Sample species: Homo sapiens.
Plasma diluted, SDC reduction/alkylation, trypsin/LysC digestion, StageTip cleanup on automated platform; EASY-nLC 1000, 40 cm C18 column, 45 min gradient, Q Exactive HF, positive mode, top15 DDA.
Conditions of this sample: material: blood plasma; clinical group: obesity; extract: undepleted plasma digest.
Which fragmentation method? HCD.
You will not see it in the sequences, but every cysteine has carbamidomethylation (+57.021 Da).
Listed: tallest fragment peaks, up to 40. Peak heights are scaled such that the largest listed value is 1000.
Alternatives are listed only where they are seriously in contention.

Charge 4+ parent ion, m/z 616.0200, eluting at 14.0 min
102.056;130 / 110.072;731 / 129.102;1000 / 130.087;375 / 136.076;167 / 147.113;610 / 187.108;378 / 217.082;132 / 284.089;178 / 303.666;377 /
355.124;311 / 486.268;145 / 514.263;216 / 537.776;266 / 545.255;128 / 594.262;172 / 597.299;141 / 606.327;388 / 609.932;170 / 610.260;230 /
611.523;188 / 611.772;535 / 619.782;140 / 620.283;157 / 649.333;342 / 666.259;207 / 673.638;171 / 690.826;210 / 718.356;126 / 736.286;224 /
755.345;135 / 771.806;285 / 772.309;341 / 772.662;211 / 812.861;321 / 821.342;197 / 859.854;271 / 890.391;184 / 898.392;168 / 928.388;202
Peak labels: 110.07 [H immonium]; 129.10 [y1-H2O]; 130.09 [y1-NH3]; 147.11 [y1]; 217.08 [TD internal]; 284.09 [b3]; 303.67 [y5++]; 355.12 [b4]; 545.26 [y19++++]; 606.33 [y5]; 611.52 [precursor-H2O++++]; 611.77 [precursor-NH3++++]; 619.78 [y10++]; 620.28 [y10++ iso1]; 859.85 [b16++]; 890.39 [y15++]; 898.39 [b9]; 928.39 [b17++]
Likeliest peptide: [Gln->pyro-Glu]-QGDAAQKTDTSHHDQDHPTFNK
Probability correct: 0.90
Runners-up: none
Mods: cyclisation to pyroglutamate on the N-terminus; Formula: C102H149N33O39; Theoretical neutral mass: 2460.0690 Da; Error: -7.4 ppm; Intensity explained: 56%; Taxon: Homo sapiens; Stretches of unproven order: Q1-D3, A5-K7, T8-D9, T10-H12, H13-D16, P18-N21